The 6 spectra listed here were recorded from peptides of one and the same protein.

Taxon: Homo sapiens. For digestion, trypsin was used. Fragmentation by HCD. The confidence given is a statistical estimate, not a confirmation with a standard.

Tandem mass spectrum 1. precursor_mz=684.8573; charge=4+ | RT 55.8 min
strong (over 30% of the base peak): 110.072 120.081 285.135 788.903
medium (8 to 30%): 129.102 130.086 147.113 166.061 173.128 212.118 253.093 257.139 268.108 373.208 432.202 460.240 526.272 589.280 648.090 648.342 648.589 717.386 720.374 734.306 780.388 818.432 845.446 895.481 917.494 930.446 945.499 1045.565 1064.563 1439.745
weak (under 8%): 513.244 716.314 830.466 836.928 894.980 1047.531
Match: FHFSQSLTVIHDFLFSLKESPEK, probability 0.99
Identified fragments: 110.072: H immonium, 120.081: F immonium, 129.102: y1-H2O, 130.086: y1-NH3, 147.113: y1, 253.093: HD internal, 257.139: a2, 285.135: b2, 373.208: y3, 432.202: b3, 460.240: y4, 513.244: IHDF internal, 526.272: y13^3, 589.280: y5, 648.090: y22^4, 648.342: y22^4+i, 648.589: y22^4+2i, 716.314: b6-H2O, 720.374: y12^2, 780.388: b13^2, 788.903: y13^2, 830.466: y7, 836.928: b14^2, 845.446: y14^2, 894.980: y15^2, 895.481: y15^2+i, 917.494: y8, 930.446: b8-H2O, 945.499: y16^2, 1045.565: y18^2, 1047.531: b9, 1064.563: y9, 1439.745: y12

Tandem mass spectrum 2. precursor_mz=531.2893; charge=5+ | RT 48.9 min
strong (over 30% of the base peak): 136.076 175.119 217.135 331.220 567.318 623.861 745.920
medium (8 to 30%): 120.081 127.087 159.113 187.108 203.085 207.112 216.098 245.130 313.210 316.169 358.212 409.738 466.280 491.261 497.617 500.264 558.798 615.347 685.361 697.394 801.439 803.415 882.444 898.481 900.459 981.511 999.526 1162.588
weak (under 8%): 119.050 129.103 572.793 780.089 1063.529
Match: VSQALRENTYPFLAMIMLKDRR, probability 0.99
Identified fragments: 120.081: F immonium, 136.076: Y immonium, 159.113: a2, 175.119: y1, 187.108: b2, 203.085: AM internal, 216.098: SQ internal, 217.135: PF-CO internal, 245.130: PF internal, 313.210: y2-H2O, 316.169: LAM internal, 331.220: y2, 358.212: PFL internal, 409.738: y6^2, 466.280: y7^2, 491.261: b9-H2O^2, 497.617: y12^3, 500.264: b9^2, 567.318: y9^2, 572.793: b10-H2O^2, 615.347: y10-NH3^2, 623.861: y10^2, 697.394: y11^2, 745.920: y12^2, 780.089: y19^3, 801.439: y6-NH3, 898.481: b8, 981.511: b9-H2O, 999.526: b9, 1162.588: b10

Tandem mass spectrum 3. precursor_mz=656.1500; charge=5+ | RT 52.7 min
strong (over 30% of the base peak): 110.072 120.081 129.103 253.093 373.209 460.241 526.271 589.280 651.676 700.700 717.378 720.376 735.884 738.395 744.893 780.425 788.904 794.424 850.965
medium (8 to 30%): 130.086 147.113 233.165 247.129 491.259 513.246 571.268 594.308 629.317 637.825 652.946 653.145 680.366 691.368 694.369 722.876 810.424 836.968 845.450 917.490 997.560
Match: VERRFHFSQSLTVIHDFLFSLKESPEK, probability 0.99
Identified fragments: 110.072: H immonium, 120.081: F immonium, 129.103: y1-H2O, 130.086: y1-NH3, 147.113: y1, 253.093: HD internal, 373.209: y3, 460.241: y4, 513.246: IHDF internal, 526.271: y13^3, 571.268: y5-H2O, 589.280: y5, 594.308: b9^2, 629.317: b10-NH3^2, 637.825: b10^2, 651.676: b16^3, 694.369: b11^2, 700.700: b17^3, 717.378: y6, 720.376: y12^2, 735.884: b12-H2O^2, 738.395: b18^3, 744.893: b12^2, 788.904: y13^2, 794.424: b13^2, 845.450: y14^2, 850.965: b14^2, 917.490: y8

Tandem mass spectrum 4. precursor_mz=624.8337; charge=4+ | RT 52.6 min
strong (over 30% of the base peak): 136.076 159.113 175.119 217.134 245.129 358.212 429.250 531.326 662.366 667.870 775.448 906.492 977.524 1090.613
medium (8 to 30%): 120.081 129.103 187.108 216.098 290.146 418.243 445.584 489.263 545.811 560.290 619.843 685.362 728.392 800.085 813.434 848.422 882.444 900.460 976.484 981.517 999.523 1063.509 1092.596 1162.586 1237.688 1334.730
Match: VSQALRENTYPFLAMIMLKDR, probability 0.99
Identified fragments: 120.081: F immonium, 136.076: Y immonium, 159.113: a2, 175.119: y1, 187.108: b2, 216.098: SQ internal, 217.134: PF-CO internal, 245.129: PF internal, 290.146: y2, 358.212: PFL internal, 418.243: y3, 429.250: PFLA internal, 445.584: y11^3, 489.263: y8^2, 531.326: y4, 545.811: y9^2, 560.290: PFLAM internal, 662.366: y5, 667.870: y11^2, 775.448: y6, 906.492: y7, 977.524: y8, 981.517: b9-H2O, 999.523: b9, 1090.613: y9, 1162.586: b10, 1237.688: y10, 1334.730: y11

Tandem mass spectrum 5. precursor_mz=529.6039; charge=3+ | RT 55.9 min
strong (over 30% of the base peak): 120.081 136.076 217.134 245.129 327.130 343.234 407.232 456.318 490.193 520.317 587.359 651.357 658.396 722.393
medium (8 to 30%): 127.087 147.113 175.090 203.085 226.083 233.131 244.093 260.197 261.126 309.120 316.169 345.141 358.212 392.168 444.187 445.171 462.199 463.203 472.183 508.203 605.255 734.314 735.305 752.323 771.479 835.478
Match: ENTYPFLAMIM(ox)LK, probability 0.99
Identified fragments: 120.081: F immonium, 136.076: Y immonium, 147.113: y1, 175.090: AM-CO internal, 203.085: AM internal, 217.134: PF-CO internal, 226.083: b2-H2O, 233.131: IM(ox)-CO internal, 244.093: b2, 245.129: PF internal, 260.197: y2, 261.126: IM(ox) internal, 316.169: LAM internal, 327.130: b3-H2O, 343.234: y3-CH4SO, 345.141: b3, 358.212: PFL internal, 392.168: MIM(ox) internal, 407.232: y3, 456.318: y4-CH4SO, 463.203: AMIM(ox) internal, 490.193: b4-H2O, 508.203: b4, 520.317: y4, 587.359: y5-CH4SO, 605.255: b5, 651.357: y5, 658.396: y6-CH4SO, 722.393: y6, 734.314: b6-H2O, 735.305: b6-NH3, 752.323: b6, 771.479: y7-CH4SO, 835.478: y7

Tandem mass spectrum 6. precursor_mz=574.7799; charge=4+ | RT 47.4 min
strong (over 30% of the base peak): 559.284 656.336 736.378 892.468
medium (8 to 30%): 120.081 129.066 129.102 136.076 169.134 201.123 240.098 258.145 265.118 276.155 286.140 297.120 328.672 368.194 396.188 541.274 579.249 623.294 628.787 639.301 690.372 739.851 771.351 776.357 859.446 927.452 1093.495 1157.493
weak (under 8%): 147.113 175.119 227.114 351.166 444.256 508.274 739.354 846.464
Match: SRVTDPVGDIVSFM(ox)HSFEEK, probability 0.99
Identified fragments: 120.081: F immonium, 129.102: y1-H2O, 147.113: y1, 201.123: VT internal, 227.114: b2-NH3, 258.145: y2-H2O, 276.155: y2, 286.140: GDI internal, 328.672: b6^2, 444.256: b4, 541.274: b5-H2O, 559.284: b5, 579.249: y9^2, 628.787: y10^2, 639.301: y5, 656.336: b6, 739.354: y13-CH4SO^2, 739.851: y13-CH4SO^2+i, 771.351: y13^2, 776.357: y6, 927.452: b9, 1093.495: y9-CH4SO, 1157.493: y9

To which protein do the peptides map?
FAS-associated factor 2 (FAF2, Q96CS3).

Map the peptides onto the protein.
SRVTDPVGDIVSFMHSFEEK (127-146), VSQALRENTYPFLAMIMLKDR (221-241), VSQALRENTYPFLAMIMLKDRR (221-242), ENTYPFLAMIMLK (227-239), VERRFHFSQSLTVIHDFLFSLKESPEK (374-400), FHFSQSLTVIHDFLFSLKESPEK (378-400).

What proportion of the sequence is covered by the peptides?
That is 69 of 445 residues, so 16%.